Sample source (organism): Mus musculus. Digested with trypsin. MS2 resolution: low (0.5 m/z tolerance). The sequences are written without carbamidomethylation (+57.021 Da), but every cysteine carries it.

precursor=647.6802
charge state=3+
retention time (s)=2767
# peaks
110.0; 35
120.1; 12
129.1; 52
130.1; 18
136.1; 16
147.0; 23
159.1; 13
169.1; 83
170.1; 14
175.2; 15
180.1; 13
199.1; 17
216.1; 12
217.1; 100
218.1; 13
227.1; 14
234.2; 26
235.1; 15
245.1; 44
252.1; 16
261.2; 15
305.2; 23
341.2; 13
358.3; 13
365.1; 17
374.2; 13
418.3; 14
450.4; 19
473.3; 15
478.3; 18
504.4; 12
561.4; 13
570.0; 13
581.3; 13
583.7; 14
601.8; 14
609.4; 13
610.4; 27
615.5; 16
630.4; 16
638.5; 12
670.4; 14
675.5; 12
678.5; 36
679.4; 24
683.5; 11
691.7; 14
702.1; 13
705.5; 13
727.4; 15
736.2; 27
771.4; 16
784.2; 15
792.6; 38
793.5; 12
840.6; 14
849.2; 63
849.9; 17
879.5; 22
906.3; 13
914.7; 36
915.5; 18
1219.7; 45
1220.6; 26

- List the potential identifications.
  #1 IMILNHPDKGGSPYLASK - high, 99%

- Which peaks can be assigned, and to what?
  217.1 -> a2 or y2-NH3 | 849.2 -> y16++ | 129.1 -> y1-H2O | 1219.7 -> y12 | 245.1 -> b2 | 792.6 -> y15++ | 914.7 -> y17++ | 678.5 -> y6 | 110.0 -> imm H | 610.4 -> y12++ | 1220.6 -> y12 isotope | 234.2 -> y2 | 147.0 -> y1 | 305.2 -> y3 | 879.5 -> y9 | 136.1 -> imm Y | 418.3 -> y4 | 227.1 -> b2-H2O | 581.3 -> y5 | 358.3 -> b3 | 216.1 -> y2-H2O | 504.4 -> y10++

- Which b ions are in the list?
  b2 and b3.

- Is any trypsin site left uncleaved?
  Yes, 1: after K9.

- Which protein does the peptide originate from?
  DnaJ homolog subfamily C member 15 (Dnajc15, Q78YY6), residues 117 to 134.

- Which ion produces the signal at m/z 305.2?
  m/z 305.2 is labelled y3, which refers to the last 3 residues (ASK), charge 1+.